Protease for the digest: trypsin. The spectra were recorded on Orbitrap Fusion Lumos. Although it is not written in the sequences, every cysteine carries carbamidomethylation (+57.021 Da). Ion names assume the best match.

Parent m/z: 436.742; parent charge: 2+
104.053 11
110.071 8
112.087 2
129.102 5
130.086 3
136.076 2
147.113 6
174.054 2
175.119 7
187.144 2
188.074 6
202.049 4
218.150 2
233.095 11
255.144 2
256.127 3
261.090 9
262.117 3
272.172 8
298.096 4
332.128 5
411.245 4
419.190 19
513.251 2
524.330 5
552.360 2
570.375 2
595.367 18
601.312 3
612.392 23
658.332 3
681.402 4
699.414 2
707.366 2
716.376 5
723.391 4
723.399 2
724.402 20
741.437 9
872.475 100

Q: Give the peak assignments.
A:
175.119: y1 +R
272.172: y2 +P
612.392: y5 +ARL
261.090: b2 +[Acetyl]-M[Oxidation]A
332.128: b3 +A
601.312: b5 +RL
255.144: y2-17
524.330: y4-17
595.367: y5-17
233.095: a2
872.475: parent
104.053: imm M
112.087: imm R-17

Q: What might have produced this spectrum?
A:
#1 [Acetyl]-M[Oxidation]AARLPR: 0.90
#2 [Acetyl]-M[Oxidation]AALRPR: 0.05
The order of two neighbouring residues is in doubt.

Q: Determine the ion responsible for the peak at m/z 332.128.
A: The m/z 332.128 peak is b3, meaning the first 3 residues (MAA), charge 1+.

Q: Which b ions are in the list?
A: b2, b3 and b5.

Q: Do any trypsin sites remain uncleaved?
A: Uncut after R4; total 1.